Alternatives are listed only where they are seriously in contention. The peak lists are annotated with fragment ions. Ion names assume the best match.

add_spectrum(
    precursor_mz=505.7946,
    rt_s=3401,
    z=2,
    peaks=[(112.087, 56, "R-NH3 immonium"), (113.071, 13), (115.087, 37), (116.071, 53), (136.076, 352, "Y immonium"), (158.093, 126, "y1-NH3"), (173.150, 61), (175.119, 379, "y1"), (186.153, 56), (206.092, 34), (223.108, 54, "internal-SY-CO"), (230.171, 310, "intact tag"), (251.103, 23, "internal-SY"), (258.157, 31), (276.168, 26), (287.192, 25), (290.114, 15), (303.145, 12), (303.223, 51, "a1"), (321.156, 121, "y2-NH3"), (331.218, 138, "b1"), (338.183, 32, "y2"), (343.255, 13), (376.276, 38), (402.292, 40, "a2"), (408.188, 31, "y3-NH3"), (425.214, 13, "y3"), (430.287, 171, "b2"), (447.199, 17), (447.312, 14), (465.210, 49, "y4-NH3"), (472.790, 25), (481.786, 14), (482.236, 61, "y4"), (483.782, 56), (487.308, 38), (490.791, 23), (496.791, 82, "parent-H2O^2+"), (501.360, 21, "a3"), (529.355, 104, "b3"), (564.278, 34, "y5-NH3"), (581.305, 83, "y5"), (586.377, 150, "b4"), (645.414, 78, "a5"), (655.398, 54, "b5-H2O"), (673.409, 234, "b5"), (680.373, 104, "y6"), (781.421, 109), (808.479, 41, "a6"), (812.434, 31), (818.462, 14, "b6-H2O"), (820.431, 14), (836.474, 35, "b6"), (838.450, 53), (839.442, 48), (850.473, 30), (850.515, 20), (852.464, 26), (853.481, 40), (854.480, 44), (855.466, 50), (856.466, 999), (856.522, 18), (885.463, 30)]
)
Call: (tmt)-TVVGSYR
How sure: almost certain
Alternative assignments: none close
Molecular formula: C42[13C]4H76N11[15N]O13 | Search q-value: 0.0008 | Protein's organism: Synechococcus elongatus | Specificity: one end was not made by the enzyme | Order taken from the database: none

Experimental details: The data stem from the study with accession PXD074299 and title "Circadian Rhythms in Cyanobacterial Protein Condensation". The analysed material came from Synechococcus elongatus PCC 7942 = FACHB-805. Sample conditions: strain: PCC 7942; time: dusk; extract: insoluble pellet fraction. Proteins were cut into peptides with trypsin. Measured on Orbitrap Fusion Lumos (HCD).